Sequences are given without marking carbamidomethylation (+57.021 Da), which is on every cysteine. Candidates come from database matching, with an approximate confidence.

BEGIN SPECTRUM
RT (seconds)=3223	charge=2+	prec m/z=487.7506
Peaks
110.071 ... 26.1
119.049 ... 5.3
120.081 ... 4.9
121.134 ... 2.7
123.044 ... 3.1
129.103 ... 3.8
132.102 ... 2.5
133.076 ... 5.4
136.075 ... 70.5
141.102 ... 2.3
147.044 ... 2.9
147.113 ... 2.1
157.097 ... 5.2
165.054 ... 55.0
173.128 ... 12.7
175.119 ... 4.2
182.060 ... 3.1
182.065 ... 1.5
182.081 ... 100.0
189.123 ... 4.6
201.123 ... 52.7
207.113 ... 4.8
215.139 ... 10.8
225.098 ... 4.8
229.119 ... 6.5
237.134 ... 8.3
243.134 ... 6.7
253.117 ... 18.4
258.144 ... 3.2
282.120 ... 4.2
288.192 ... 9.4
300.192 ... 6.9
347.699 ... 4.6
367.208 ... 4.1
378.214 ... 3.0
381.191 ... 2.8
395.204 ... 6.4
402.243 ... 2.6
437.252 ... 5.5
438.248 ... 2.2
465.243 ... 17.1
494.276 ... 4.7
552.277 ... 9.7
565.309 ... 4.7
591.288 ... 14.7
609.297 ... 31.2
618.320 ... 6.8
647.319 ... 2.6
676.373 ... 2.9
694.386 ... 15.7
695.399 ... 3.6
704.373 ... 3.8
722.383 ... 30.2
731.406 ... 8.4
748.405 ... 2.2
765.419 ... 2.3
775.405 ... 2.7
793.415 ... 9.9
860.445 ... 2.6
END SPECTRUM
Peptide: DIVHSGLAY
Conf.: confident, 99%
PTMs: none
Monoisotopic mass: 973.4869 Da
Error: -0.3 ppm
Matched intensity: 69%
From protein: Glutamate dehydrogenase 1, mitochondrial (GLUD1, P00367)
Precursor neutral mass: 973.487 Da
Cleavage: one end was not made by the enzyme
Order taken from the database: D1-I2
Interpreted peaks: 182.081 [y1] | 253.117 [y2] | 647.319 [y6] | 229.119 [b2] | 465.243 [b4] | 552.277 [b5] | 609.297 [b6] | 722.383 [b7] | 793.415 [b8] | 591.288 [b6-H2O] | 704.373 [b7-H2O] | 775.405 [b8-H2O] | 201.123 [a2] | 300.192 [a3] | 437.252 [a4] | 694.386 [a7] | 765.419 [a8] | 225.098 [internal-HS] | 237.134 [internal-VH] | 258.144 [internal-SGL] | 282.120 [internal-HSG] | 395.204 [internal-HSGL] | 110.071 [imm. H] | 136.075 [imm. Y]

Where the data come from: The sample was taken from Homo sapiens. Sample details: material: laser-microdissected kidney biopsy tissue (FFPE); clinical group: idiopathic nephrotic syndrome. The proteins were cleaved with trypsin. The spectra come from Orbitrap Exploris 480, and fragmentation was by HCD.